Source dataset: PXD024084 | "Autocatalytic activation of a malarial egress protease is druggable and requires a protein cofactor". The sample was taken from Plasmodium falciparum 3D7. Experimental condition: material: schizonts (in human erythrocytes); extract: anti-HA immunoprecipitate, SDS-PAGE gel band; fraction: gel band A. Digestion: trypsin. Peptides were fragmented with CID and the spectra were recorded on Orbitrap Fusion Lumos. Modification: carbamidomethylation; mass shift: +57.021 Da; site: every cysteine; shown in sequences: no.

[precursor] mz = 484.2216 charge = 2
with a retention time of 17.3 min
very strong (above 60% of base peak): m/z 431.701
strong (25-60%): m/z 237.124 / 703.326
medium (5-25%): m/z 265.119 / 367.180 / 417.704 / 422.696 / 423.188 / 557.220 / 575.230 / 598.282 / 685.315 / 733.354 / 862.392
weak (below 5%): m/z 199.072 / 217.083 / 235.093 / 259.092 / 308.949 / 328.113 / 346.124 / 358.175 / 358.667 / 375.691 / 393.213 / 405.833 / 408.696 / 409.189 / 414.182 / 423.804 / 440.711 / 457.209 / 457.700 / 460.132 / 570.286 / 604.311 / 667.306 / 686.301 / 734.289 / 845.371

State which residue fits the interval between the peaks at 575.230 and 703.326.
Taking the difference yields 128.096, in agreement with lysine (K), residue mass 128.095.

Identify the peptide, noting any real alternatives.
TYKPNEES
Certainty: very high, 98%
Other candidates: none close

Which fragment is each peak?
235.09: y2
575.23: y5
703.33: y6
265.12: b2
393.21: b3
604.31: b5
733.35: b6
367.18: b6 2+
862.39: b7
431.70: b7 2+
217.08: y2-H2O
346.12: y3-H2O
557.22: y5-H2O
685.32: y6-H2O
686.30: y6-NH3
358.18: b6-H2O 2+
358.67: b6-NH3 2+
845.37: b7-NH3
422.70: b7-H2O 2+
423.19: b7-NH3 2+
237.12: a2
259.09: int EE

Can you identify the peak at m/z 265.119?
The annotation at m/z 265.119 is b2, which stands for the first 2 residues (TY), charge 1+.

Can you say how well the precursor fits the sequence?
Calculation gives m/z 484.2220, hence an error of -0.8 ppm.

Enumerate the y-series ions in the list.
y2, y5 and y6.